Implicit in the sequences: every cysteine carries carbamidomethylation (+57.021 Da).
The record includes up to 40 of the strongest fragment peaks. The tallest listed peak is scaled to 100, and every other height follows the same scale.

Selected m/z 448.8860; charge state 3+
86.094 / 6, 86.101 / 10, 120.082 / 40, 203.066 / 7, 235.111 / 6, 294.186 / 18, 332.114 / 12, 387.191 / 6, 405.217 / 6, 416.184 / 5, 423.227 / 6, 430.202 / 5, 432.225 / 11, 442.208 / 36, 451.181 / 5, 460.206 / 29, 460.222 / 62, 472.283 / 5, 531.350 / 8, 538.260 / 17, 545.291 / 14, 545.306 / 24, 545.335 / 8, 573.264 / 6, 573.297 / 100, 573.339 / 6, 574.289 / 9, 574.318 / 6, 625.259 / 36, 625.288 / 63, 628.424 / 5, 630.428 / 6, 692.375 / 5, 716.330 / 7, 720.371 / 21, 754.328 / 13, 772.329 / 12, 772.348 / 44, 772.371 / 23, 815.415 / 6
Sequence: RDTSLFSDEFK [very strong]
Modified residues: none
Chemical formula: C59H89N15O21
Error: +0.3 ppm
Matched intensity: 69%
Protein match: Disintegrin and metalloproteinase domain-containing protein 10 (ADAM10, O14672)
Protein positions: 77-87
Organism: Homo sapiens
Order taken from the database: R1-S4, F10-K11
Peak labels: imm(L/I) (86.094), imm(F) (120.082), int SD (203.066), int FS (235.111), y2 (294.186), int SDE (332.114), y3-H2O (405.217), y3 (423.227), a4 (432.225), b4-H2O (442.208), b4 (460.222), y4 (538.260), a5 (545.306), b5 (573.297), y5 (625.288), a6 (692.375), b6 (720.371), y6-H2O (754.328), y6 (772.348)

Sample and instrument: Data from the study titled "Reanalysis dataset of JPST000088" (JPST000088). Sample source (organism): Homo sapiens. Enzyme: trypsin. Run on TripleTOF 5600.